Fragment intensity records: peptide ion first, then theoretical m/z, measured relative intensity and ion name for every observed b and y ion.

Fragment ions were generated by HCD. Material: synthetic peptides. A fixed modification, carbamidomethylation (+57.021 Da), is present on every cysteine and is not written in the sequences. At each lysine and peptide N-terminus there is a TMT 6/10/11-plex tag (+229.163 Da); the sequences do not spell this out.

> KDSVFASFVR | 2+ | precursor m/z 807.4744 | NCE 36
{912.494, 999} "y8"; {175.119, 719} "y1"; {597.350, 659} "b7++"; {702.455, 619} "b2"; {670.884, 360} "b8++"; {1439.830, 350} "b9"
{553.834, 340} "b6++"; {1027.521, 300} "y9"; {720.419, 280} "b9++"; {518.316, 270} "b5++"; {587.428, 200} "b1"; {1193.693, 190} "b7"
{1340.761, 180} "b8"; {1106.661, 170} "b6"; {1035.624, 160} "b5"; {888.555, 140} "b4"; {789.487, 120} "b3"; {579.325, 90} "y5"
{726.393, 90} "y6"; {508.288, 80} "y4"; {274.187, 70} "y2"; {421.256, 60} "y3"; {825.462, 60} "y7"

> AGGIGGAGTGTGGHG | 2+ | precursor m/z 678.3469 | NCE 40
{213.098, 999} "y2"; {642.377, 440} "b6"; {415.250, 390} "b3"; {713.414, 340} "b7"; {528.334, 330} "b4"; {270.120, 300} "y3"
{327.141, 270} "y4"; {301.207, 260} "b1"; {770.436, 260} "b8"; {585.356, 250} "b5"; {1143.596, 170} "b13"; {871.484, 160} "b9"
{928.505, 160} "b10"; {1086.574, 150} "b12"; {358.229, 130} "b2"; {428.189, 130} "y5"; {485.210, 130} "y6"; {1029.553, 110} "b11"
{643.279, 70} "y8"; {586.258, 50} "y7"; {828.359, 40} "y11"; {640.831, 30} "b14++"; {1055.486, 20} "y14"

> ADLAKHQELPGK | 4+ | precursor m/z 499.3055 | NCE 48
{479.310, 999} "b5++"; {530.350, 480} "y3"; {416.234, 420} "b2"; {433.297, 380} "y2"; {376.276, 210} "y1"; {547.840, 200} "b6++"
{529.318, 170} "b3"; {600.355, 100} "b4"; {265.679, 90} "y3++"; {301.207, 60} "b1"; {408.248, 50} "b7+++"; {365.562, 40} "b6+++"
{611.869, 20} "b7++"; {643.434, 20} "y4"; {772.477, 20} "y5"

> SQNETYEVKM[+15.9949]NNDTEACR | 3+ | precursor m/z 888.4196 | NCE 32
{636.277, 999} "y5"; {1014.491, 569} "b13++"; {769.417, 549} "b9++"; {856.401, 440} "y12++"; {406.187, 410} "y3"; {1081.500, 390} "b7"
{175.119, 360} "y1"; {1129.536, 260} "b15++"; {688.346, 210} "b4"; {791.879, 200} "y11++"; {1245.070, 190} "b17++"; {789.394, 180} "b5"
{952.457, 150} "b6"; {956.977, 150} "b12++"; {1165.055, 150} "b16++"; {979.390, 130} "y8"; {1180.568, 130} "b8"; {317.202, 120} "b1"
{742.345, 120} "y10++"; {988.456, 120} "y14++"; {445.261, 110} "b2"; {559.304, 100} "b3"; {842.934, 90} "b10++"; {865.347, 90} "y7"
{335.150, 70} "y2"; {1126.425, 70} "y9"; {535.229, 60} "y4"; {751.304, 60} "y6"; {937.932, 60} "y13++"; {1065.015, 50} "b14++"

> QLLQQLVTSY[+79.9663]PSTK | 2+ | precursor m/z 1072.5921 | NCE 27
{1052.667, 999} "b7"; {661.408, 959} "y4"; {1092.518, 959} "y7"; {376.276, 569} "y1"; {953.598, 549} "b6"; {584.397, 490} "b3"
{840.514, 370} "b5"; {712.456, 350} "b4"; {1191.586, 350} "y8"; {471.313, 300} "b2"; {904.438, 290} "y5"; {991.470, 290} "y6"
{358.229, 270} "b1"; {1153.714, 260} "b8"; {1304.670, 240} "y9"; {1483.776, 200} "b10"; {477.323, 160} "y2"; {1240.746, 110} "b9"

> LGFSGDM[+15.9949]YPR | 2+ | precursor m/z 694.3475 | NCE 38
{806.425, 999} "b6"; {343.254, 543} "b1"; {272.172, 470} "y2"; {400.276, 309} "b2"; {175.119, 279} "y1"; {547.344, 250} "b3"
{435.235, 220} "y3"; {582.270, 176} "y4"; {634.376, 132} "b4"; {691.398, 88} "b5"; {953.460, 59} "b7"; {1045.441, 29} "y9"

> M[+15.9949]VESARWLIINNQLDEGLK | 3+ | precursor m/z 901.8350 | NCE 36
{675.424, 999} "y4"; {376.276, 861} "y1"; {546.381, 758} "y3"; {790.451, 712} "y5"; {903.535, 459} "y6"; {1259.679, 264} "y9"
{1164.150, 241} "y18++"; {1050.094, 195} "y16++"; {1031.593, 184} "y7"; {1145.636, 184} "y8"; {489.360, 161} "y2"; {1114.615, 149} "y17++"
{900.985, 138} "b13++"; {1372.763, 138} "y10"; {1015.041, 126} "b15++"; {377.206, 115} "b1"; {666.371, 115} "b9++"; {893.009, 115} "y13++"
{1006.578, 103} "y15++"; {605.317, 92} "b3"; {779.934, 92} "b11++"; {836.956, 92} "b12++"; {609.829, 80} "b8++"; {722.913, 80} "b10++"
{460.247, 69} "b6++"; {957.527, 69} "b14++"; {1108.073, 69} "b17++"; {1218.650, 57} "b8"; {1485.847, 57} "y11"; {476.274, 46} "b2"
{1079.562, 46} "b16++"; {763.386, 34} "b5"; {1785.011, 34} "y13"

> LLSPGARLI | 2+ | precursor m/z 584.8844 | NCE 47
{343.254, 999} "b1"; {543.370, 669} "b3"; {456.338, 579} "b2"; {697.445, 280} "b5"; {626.398, 210} "y6"; {713.430, 210} "y7"
{826.515, 160} "y8"; {245.186, 120} "y2"; {462.795, 100} "b7++"; {768.482, 100} "b6"; {132.102, 80} "y1"; {401.287, 60} "y3"
{529.346, 30} "y5"; {313.703, 10} "y6++"

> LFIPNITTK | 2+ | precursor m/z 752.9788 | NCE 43
{490.323, 999} "b2"; {343.254, 909} "b1"; {902.551, 260} "y6"; {376.276, 240} "y1"; {603.407, 240} "b3"; {578.371, 200} "y3"
{477.323, 180} "y2"; {691.455, 50} "y4"; {805.498, 40} "y5"; {814.502, 30} "b5"; {1015.635, 20} "y7"; {1162.703, 10} "y8"

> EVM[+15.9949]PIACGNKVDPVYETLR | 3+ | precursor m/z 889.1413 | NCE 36
{877.478, 999} "y7"; {359.213, 230} "b1"; {458.281, 180} "b2"; {175.119, 150} "y1"; {1031.054, 150} "y16++"; {894.973, 120} "b12++"
{389.251, 80} "y3"; {605.317, 80} "b3"; {992.505, 70} "y8"; {810.451, 50} "y12++"; {925.985, 50} "y14++"; {890.467, 40} "y13++"
{1091.573, 40} "y9"; {288.203, 30} "y2"; {681.357, 30} "y5"; {837.460, 30} "b11++"; {518.293, 20} "y4"; {724.919, 20} "y10++"
{781.941, 20} "y11++"; {787.925, 20} "b10++"; {815.453, 20} "b5"; {886.491, 20} "b6"; {982.527, 20} "y15++"; {780.425, 10} "y6"
{993.034, 10} "b14++"; {1074.565, 10} "b15++"; {1619.895, 10} "y12"

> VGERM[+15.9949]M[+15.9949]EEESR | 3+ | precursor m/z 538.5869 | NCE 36
{262.151, 999} "y2"; {175.119, 210} "y1"; {336.206, 200} "b4++"; {520.236, 140} "y4"; {515.303, 130} "b3"; {391.194, 120} "y3"
{649.279, 110} "y5"; {329.239, 90} "b1"; {386.260, 50} "b2"; {676.805, 50} "b9++"; {612.284, 30} "b8++"; {796.314, 30} "y6"
{398.661, 20} "y6++"; {409.723, 20} "b5++"; {720.321, 20} "b10++"; {547.762, 10} "b7++"

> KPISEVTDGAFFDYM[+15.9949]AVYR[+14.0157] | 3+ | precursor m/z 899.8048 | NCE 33
{728.924, 999} "b10++"; {664.895, 929} "b8++"; {693.406, 719} "b9++"; {507.323, 579} "b5++"; {556.858, 440} "b6++"; {802.458, 420} "b11++"
{607.381, 320} "b7++"; {933.506, 320} "b13++"; {587.428, 190} "b1"; {947.429, 190} "y7"; {1094.498, 180} "y8"; {832.402, 140} "y6"
{1241.566, 110} "y9"; {442.802, 100} "b4++"; {875.993, 100} "b12++"; {189.135, 90} "y1"; {1015.038, 90} "b14++"; {1369.625, 90} "y11"
{294.218, 80} "b1++"; {352.198, 70} "y2"; {399.286, 70} "b3++"; {1112.708, 70} "b6"; {1585.699, 70} "y13"; {522.303, 60} "y4"
{1328.783, 60} "b8"; {1456.841, 60} "b10"; {669.339, 50} "y5"; {1013.640, 50} "b5"; {1312.603, 40} "y10"; {451.266, 30} "y3"

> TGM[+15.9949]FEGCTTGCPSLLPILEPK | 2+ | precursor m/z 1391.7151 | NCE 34
{473.328, 999} "y2"; {925.592, 480} "y6"; {602.371, 150} "y3"; {715.455, 120} "y4"; {1335.845, 100} "y10"; {1447.585, 90} "b11"
{376.276, 80} "y1"; {811.386, 70} "b5"; {1038.676, 70} "y7"; {1230.533, 40} "b9"; {1028.438, 30} "b7"; {1129.486, 30} "b8"
{1287.555, 30} "b10"; {1857.838, 30} "b15"; {331.218, 20} "b1"; {535.275, 20} "b3"; {868.407, 20} "b6"; {1151.760, 20} "y8"
{1552.897, 20} "y12"; {1744.754, 20} "b14"